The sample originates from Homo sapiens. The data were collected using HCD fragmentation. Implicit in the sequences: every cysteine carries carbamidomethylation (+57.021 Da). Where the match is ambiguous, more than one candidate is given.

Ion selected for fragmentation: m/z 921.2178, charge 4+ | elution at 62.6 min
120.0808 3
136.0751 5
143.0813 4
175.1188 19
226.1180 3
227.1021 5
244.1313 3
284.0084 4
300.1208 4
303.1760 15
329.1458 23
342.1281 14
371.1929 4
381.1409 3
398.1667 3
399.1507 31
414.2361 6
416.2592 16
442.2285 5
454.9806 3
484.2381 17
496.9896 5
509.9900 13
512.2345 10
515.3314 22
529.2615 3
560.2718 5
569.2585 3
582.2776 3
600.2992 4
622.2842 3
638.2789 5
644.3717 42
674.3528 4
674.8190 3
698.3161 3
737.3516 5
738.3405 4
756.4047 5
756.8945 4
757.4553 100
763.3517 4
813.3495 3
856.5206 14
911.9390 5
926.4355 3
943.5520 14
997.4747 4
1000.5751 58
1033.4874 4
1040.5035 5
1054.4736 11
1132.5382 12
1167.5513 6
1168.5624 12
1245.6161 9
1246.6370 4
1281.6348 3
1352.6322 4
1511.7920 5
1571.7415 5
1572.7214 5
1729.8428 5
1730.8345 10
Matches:
1) AAADISAYYISTFNFDHALVPEDGIGSVIEVLQR | almost certain
Modifications: none
Elemental formula: C167H253N41O53
Backbone bonds with an ion: 17 of 33
Source protein: Cytosolic arginine sensor for mTORC1 subunit 1 (CASTOR1, Q8WTX7)
Organism: Homo sapiens
Order not shown by the fragments: A3-D4, I10-V20, P21-I25
Fragment matches:
120.0808	F immonium
136.0751	Y immonium
143.0813	b2
175.1188	y1
227.1021	int PE
303.1760	y2
329.1458	b4
342.1281	int PED
371.1929	int AADI
399.1507	int PEDG
414.2361	a5
416.2592	y3
442.2285	b5
512.2345	int PEDGI
515.3314	y4
529.2615	b6
569.2585	int PEDGIG
582.2776	b7-H2O
600.2992	b7
644.3717	y5
756.4047	y14^2+
757.4553	y6
763.3517	b8
856.5206	y7
926.4355	b9
943.5520	y8
1000.5751	y9
1511.7920	y14